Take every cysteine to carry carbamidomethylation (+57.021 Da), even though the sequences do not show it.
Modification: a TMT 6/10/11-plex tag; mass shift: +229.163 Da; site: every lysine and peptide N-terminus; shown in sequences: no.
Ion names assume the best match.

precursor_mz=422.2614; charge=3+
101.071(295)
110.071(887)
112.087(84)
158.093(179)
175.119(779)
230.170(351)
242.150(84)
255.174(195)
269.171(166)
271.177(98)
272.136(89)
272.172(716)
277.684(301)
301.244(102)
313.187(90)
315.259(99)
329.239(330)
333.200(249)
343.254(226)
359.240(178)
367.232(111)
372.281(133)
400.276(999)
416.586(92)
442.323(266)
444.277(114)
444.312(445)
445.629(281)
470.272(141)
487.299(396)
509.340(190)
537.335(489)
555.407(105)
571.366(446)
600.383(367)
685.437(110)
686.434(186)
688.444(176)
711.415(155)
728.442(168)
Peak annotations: 175.119 = y1 | 359.240 = y3 | 487.299 = y4 | 600.383 = y5 | 728.442 = y6 | 329.239 = b1 | 400.276 = b2 | 537.335 = b3 | 269.171 = b3 2+ | 333.200 = b4 2+ | 158.093 = y1-NH3 | 271.177 = y2-NH3 | 470.272 = y4-NH3 | 711.415 = y6-NH3 | 301.244 = a1 | 372.281 = a2 | 509.340 = a3 | 416.586 = prec-NH3 3+ | 242.150 = int(QL) | 313.187 = int(LQA) | 101.071 = immonium Q | 110.071 = immonium H | 112.087 = immonium R-NH3 | 230.170 = whole tag
Putative IDs:
* VAHQLQALR (very strong)
PTMs: only the fixed ones | Monoisotopic mass: 1263.7614 Da | Bond coverage: 7 of 8 | Precursor neutral mass: 1263.762 Da | Order not fixed by the main ion series: A7-L8

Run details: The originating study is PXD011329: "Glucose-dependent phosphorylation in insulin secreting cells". The sample comes from Rattus norvegicus. The sample: strain: INS-1E; material: cell lysate; medium: Krebs-Ringer bicarbonate HEPES buffer; multiplexed conditions: high glucose 16.7 mM and low glucose 2.5 mM at 5, 30 and 60 min. Digestion of the proteins employed trypsin. Source instrument: LTQ Orbitrap Elite.